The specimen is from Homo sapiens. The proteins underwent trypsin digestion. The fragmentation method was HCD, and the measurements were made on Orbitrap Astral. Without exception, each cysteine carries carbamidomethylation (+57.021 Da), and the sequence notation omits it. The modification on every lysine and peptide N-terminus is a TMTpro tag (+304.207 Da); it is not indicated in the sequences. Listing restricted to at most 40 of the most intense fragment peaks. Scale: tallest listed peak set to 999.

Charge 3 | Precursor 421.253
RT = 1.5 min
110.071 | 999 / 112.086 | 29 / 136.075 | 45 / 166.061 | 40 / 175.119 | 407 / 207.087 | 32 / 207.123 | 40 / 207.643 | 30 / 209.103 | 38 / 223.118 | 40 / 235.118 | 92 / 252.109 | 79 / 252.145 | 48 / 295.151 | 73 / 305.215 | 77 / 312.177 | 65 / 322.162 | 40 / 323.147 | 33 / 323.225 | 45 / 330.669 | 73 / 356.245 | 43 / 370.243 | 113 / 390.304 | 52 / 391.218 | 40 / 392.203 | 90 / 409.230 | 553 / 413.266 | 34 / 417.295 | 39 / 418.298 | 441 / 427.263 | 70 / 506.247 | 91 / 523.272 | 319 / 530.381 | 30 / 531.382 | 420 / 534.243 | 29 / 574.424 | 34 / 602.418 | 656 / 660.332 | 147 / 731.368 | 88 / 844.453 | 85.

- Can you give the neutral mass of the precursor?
  From (m/z − 1.00728) × 3 we get 1260.737 Da.

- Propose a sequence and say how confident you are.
  LLAHNPHR
Chance of being right: 0.99

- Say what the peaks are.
  110.071 -> imm H, 112.086 -> imm R-NH3, 175.119 -> y1, 207.123 -> int PH-CO, 209.103 -> int AH, 235.118 -> int PH, 252.109 -> int HN, 295.151 -> y2-NH3, 305.215 -> tag ion, 312.177 -> y2, 323.147 -> int AHN, 330.669 -> y5++, 370.243 -> b4++, 390.304 -> a1, 391.218 -> y3-H2O, 392.203 -> y3-NH3, 409.230 -> y3, 418.298 -> b1, 427.263 -> b5++, 506.247 -> y4-NH3, 523.272 -> y4, 531.382 -> b2, 574.424 -> a3, 602.418 -> b3, 660.332 -> y5, 731.368 -> y6, 844.453 -> y7

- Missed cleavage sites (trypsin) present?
  Count: 0.